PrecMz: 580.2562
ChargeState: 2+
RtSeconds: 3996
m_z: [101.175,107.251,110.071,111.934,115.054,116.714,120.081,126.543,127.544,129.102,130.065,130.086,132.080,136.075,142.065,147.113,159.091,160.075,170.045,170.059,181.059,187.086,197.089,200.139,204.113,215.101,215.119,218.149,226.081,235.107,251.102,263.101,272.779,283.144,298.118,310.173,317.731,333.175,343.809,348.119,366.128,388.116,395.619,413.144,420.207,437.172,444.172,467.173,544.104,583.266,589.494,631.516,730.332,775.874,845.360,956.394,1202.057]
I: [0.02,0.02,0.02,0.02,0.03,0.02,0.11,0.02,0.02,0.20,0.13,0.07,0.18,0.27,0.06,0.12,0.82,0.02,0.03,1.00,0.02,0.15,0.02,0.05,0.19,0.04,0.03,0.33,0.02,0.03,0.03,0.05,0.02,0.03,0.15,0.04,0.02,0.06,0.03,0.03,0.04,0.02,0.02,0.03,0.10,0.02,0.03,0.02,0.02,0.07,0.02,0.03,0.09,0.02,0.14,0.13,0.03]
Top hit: WQDFYSDAK
Chance of being right: 0.99
Molecular formula: C54H70N12O17 | Theoretical neutral mass: 1158.4982 Da | Backbone bonds with an ion: 7 of 8 | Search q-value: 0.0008
Ion assignments: imm. W = 159.091 | y2 = 218.149 | imm. Y = 136.075 | y1-H2O = 129.102 | b2-NH3 = 298.118 | y7 = 845.360 | y8-NH3 = 956.394 | y1 = 147.113 | imm. F = 120.081 | y4 = 420.207 | y6 = 730.332 | y5 = 583.266 | y1-NH3 = 130.086 | y3 = 333.175 | DF internal = 263.101 | y2-H2O = 200.139 | YSD internal = 366.128 | b3-NH3 = 413.144 | DF-CO internal = 235.107 | YS internal = 251.102 | YSD-H2O internal = 348.119

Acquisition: Proteins were cut into peptides with trypsin. Instrument: Q Exactive; fragmentation: HCD.